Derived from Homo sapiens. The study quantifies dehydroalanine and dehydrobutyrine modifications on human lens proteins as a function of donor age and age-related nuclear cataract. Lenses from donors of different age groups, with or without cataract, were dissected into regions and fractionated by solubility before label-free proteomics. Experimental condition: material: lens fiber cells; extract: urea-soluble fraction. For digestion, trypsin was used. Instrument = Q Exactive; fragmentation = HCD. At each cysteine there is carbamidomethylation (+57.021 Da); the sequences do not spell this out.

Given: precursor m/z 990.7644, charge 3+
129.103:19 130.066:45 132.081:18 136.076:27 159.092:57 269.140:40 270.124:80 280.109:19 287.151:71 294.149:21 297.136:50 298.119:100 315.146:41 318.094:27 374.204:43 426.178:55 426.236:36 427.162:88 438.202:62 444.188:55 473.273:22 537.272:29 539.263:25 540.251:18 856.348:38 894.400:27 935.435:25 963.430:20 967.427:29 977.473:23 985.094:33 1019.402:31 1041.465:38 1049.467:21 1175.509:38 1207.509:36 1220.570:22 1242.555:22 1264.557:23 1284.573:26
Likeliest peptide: no reliable match
Measured neutral mass: 2969.271 Da